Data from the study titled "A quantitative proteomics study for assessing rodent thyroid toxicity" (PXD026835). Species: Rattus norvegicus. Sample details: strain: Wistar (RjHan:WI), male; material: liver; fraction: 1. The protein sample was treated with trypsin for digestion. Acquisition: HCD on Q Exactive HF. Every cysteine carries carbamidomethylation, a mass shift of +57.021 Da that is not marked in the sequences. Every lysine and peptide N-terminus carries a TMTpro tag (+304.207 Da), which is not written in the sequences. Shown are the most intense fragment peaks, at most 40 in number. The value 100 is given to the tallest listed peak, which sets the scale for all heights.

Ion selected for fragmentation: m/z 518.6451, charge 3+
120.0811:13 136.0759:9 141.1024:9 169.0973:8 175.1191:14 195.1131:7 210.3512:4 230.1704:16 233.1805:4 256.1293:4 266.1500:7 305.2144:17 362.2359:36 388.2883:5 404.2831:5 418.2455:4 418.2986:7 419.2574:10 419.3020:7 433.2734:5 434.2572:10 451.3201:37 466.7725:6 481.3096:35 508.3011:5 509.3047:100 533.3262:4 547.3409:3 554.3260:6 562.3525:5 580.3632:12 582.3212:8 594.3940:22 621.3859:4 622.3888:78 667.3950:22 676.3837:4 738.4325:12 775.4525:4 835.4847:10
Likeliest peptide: GFLPPASEK - almost certain, 99%
Modified residues: only the fixed ones | Chemical formula: C60[13C]14H118N12[15N]4O19 | Theoretical neutral mass: 1552.9110 Da | Mass error: +1.6 ppm | Intensity explained: 77% | Cleavages seen: 8 of 8 | Measured neutral mass: 1552.913 Da
Explained peaks: imm. F at 120.0811; int(PA-CO) at 141.1024; int(PA) at 169.0973; int(PP) at 195.1131; int(PAS) at 256.1293; int(PPA) at 266.1500; tag ion at 305.2144; b1 at 362.2359; y5²⁺ at 418.2455; y1 at 451.3201; y6²⁺ at 466.7725; a2 at 481.3096; b2 at 509.3047; y2-H2O at 562.3525; y2 at 580.3632; a3 at 594.3940; b3 at 622.3888; y3 at 667.3950; y4 at 738.4325; y5 at 835.4847